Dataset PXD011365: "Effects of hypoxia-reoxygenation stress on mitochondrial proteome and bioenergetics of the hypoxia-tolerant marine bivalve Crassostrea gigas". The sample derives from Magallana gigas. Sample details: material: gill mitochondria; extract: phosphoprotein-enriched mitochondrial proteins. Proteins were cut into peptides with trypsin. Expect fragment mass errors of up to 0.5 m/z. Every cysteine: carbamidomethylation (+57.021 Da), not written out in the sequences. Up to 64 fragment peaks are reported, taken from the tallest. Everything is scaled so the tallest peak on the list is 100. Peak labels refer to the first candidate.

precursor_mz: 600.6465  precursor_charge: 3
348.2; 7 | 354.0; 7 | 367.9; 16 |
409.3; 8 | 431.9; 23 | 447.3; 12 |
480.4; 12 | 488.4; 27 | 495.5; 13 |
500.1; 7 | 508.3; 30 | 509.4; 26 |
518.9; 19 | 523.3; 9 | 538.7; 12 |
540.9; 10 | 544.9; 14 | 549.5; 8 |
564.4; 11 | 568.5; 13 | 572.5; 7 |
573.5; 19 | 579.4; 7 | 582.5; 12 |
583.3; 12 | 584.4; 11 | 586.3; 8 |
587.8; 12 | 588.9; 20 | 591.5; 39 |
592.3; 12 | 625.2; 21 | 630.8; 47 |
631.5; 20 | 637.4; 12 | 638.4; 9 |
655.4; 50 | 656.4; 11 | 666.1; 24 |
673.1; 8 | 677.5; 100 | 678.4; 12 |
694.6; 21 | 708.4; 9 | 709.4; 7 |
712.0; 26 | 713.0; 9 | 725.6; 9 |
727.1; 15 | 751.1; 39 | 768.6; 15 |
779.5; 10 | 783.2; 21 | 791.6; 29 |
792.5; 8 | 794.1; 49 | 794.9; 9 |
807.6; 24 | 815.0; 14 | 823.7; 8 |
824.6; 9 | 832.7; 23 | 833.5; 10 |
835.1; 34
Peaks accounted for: y5 = 655.4, y13 2+ = 751.1, y14 2+ = 807.6, y12 2+ = 694.6, y6 = 783.2, b11 2+ = 573.5, y9 2+ = 518.9, y5 isotope = 656.4
Proposed peptides:
1) ADILTHLPGVQSEEYK: good, 90%
Calculated mass: 1798.9101 Da; Intensity explained: 18%; Bond coverage: 6 of 15